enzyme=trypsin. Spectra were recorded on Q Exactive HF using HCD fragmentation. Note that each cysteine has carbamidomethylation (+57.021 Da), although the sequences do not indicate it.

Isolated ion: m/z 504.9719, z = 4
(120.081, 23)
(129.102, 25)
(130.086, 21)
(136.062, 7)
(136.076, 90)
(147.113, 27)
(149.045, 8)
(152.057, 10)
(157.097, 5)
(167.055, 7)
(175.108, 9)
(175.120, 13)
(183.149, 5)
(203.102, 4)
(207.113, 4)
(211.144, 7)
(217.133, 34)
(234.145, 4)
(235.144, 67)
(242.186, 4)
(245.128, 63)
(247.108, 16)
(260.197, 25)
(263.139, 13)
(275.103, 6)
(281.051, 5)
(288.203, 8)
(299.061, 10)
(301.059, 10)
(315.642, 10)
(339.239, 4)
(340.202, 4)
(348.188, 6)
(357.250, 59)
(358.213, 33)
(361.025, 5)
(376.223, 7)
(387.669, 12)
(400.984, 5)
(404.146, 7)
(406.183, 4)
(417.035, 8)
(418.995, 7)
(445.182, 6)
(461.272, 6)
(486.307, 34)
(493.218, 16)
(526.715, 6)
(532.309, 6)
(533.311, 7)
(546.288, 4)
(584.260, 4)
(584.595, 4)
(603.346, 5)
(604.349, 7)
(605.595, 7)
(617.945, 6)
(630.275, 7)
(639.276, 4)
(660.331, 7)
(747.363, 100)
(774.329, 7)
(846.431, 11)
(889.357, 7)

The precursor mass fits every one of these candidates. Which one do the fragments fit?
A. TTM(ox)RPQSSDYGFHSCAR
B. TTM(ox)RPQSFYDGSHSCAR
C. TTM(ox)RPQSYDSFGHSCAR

(B)

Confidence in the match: very high, 99%
What each peak is: 175.12 y1, 406.18 y3, 493.22 y4, 630.28 y5, 315.64 y5(2+), 774.33 y7, 387.67 y7(2+), 889.36 y8, 445.18 y8(2+), 526.72 y9(2+), 605.60 y15(3+), 639.28 y16(3+), 203.10 b2, 175.11 a2, 120.08 F immonium, 136.08 Y immonium